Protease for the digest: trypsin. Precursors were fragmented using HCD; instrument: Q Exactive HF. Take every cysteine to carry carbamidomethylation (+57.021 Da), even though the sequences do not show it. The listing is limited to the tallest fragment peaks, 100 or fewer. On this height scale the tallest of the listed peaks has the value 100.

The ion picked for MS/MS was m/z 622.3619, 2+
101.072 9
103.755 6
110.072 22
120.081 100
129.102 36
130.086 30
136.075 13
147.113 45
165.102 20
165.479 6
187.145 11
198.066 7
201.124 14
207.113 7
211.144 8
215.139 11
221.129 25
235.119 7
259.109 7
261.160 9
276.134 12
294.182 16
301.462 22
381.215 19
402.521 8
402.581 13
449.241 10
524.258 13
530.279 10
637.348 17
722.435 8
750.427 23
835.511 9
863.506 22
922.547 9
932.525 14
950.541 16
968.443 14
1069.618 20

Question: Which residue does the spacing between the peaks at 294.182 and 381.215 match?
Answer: Delta = 87.033; match: serine (S) (residue mass 87.032).

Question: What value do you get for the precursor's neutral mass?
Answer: 1242.709 Da, obtained as 2 × (m/z − 1.00728).

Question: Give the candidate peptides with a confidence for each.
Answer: (pyro)-QRQQILLSFK
Confidence: very strong

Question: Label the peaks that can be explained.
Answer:
immonium Q	101.07
immonium F	120.08
y1-H2O+	129.10
y1-NH3+	130.09
y1+	147.11
internal LS	201.12
y2+	294.18
y3+	381.22
b4+	524.26
b5+	637.35
a6+	722.44
b6+	750.43
a7+	835.51
b7+	863.51
a8+	922.55
b8-H2O+	932.53
b8+	950.54

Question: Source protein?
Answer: Annexin (A0A480XZU6), residues 313 to 322; the same sequence is also encoded elsewhere (other genes: 1).

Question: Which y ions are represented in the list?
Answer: y1, y2 and y3.